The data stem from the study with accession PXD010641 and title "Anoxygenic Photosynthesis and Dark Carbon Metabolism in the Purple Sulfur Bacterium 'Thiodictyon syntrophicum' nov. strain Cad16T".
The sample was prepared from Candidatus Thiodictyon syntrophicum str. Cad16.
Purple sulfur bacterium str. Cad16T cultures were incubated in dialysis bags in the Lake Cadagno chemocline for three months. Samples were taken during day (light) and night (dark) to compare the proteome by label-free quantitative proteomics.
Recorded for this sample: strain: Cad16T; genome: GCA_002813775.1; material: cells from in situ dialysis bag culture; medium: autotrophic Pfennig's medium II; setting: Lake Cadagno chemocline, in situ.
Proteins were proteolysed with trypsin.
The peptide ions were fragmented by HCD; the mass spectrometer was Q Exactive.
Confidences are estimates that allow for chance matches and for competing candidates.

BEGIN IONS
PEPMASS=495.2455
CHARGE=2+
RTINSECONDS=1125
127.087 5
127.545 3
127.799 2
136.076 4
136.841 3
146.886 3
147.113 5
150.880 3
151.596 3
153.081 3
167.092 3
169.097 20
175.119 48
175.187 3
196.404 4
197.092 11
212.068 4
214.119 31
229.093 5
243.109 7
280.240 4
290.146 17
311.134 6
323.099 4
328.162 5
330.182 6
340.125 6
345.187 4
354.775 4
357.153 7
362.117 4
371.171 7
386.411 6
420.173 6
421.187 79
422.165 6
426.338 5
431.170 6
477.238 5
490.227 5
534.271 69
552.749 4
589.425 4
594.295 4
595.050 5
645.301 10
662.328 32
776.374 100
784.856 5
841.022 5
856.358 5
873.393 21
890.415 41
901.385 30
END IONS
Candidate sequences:
1. VNNQIMDR	confident
Modifications: none
Calculated mass: 988.4760 Da
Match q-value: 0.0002
Order not fixed by the main ion series: none
Annotation: 776.374 (y6), 421.187 (y3), 534.271 (y4), 175.119 (y1), 890.415 (y7), 662.328 (y5), 214.119 (b2), 873.393 (y7-NH3), 290.146 (y2), 197.092 (b2-NH3), 645.301 (y5-NH3), 243.109 (NQ internal), 357.153 (NNQ internal), 311.134 (b3-NH3), 229.093 (NN internal), 328.162 (b3)